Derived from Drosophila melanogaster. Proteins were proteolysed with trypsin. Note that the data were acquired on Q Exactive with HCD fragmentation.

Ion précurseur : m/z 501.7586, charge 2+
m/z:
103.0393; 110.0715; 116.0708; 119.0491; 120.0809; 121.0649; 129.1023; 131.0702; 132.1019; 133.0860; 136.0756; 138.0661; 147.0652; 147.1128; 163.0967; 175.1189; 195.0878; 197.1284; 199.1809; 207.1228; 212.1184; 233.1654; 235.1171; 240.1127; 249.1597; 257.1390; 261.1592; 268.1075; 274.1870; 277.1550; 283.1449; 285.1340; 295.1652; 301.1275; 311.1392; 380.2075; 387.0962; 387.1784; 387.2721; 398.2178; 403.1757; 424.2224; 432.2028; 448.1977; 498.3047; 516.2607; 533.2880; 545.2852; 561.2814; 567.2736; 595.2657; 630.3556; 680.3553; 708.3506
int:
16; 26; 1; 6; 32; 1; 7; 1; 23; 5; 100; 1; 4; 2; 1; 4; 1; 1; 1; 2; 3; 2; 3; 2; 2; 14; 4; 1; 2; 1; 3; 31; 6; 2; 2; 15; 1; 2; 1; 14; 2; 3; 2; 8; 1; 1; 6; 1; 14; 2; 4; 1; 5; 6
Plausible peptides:
  HFIYFYL, probability 95%
Modified residues: none
Calculated mass: 1001.5011 Da
Explained intensity: 76%
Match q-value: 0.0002
Precursor neutral mass: 1001.503 Da
Residues whose order the peaks leave open: H1-F2
Fragment ions: [(110.0715, "Imm-H"), (120.0809, "Imm-F"), (132.1019, "y1"), (136.0756, "Imm-Y"), (233.1654, "int(FI-28)"), (257.1390, "a2"), (261.1592, "int(FI)"), (277.1550, "y2-18"), (283.1449, "int(YF-28)"), (285.1340, "b2"), (295.1652, "y2"), (311.1392, "int(YF)"), (380.2075, "b3-18"), (398.2178, "b3"), (424.2224, "y3-18"), (533.2880, "a4"), (561.2814, "b4"), (680.3553, "a5"), (708.3506, "b5")]